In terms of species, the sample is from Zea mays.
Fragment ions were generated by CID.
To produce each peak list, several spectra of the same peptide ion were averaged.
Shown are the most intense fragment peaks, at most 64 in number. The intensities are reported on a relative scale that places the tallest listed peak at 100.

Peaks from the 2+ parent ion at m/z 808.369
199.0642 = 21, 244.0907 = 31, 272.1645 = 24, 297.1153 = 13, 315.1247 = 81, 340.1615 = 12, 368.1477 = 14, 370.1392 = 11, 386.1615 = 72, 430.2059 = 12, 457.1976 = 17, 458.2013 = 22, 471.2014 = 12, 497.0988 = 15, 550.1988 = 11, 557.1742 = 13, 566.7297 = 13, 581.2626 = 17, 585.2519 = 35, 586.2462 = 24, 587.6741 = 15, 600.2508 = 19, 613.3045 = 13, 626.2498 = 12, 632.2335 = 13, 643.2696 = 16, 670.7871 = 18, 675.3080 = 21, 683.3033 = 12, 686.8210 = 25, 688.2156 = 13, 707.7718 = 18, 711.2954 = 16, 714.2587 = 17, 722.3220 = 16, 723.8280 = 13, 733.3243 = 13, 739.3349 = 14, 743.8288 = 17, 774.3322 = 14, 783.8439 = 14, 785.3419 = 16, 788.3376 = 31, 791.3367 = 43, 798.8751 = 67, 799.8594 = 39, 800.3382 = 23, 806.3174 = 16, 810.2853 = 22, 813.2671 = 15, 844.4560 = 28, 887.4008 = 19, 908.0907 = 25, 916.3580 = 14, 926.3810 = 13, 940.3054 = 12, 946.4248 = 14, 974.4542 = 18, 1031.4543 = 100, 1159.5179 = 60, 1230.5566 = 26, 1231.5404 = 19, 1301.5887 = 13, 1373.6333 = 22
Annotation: {"y_2+ +PR": 272.16, "y_7+": 788.34, "y_8+ +V": 887.40, "y_9+ +S": 974.45, "y_10+ +G": 1031.45, "y_11+ +Q": 1159.52, "y_12+ +A": 1230.56, "y_13+ +A": 1301.59, "y_14++ +A": 686.82, "b_2+ +NE": 244.09, "b_3+ +A": 315.12, "b_4+ +A": 386.16, "b_5+ +A": 457.20, "b_6+ +Q": 585.25, "b_3-H2O+": 297.12, "b_4-H2O+": 368.15, "b_8-H2O+": 711.30, "precursor-NH3++": 799.86, "b_6+ iso1": 586.25, "y_12+ iso1": 1231.54}
Ranking:
1) NEAAAQGSVNEDSAPR | secure
Modifications: none
Molecular formula: C63H102N22O28
Share of listed intensity explained: 47%
Backbone bonds with an ion: 9 of 15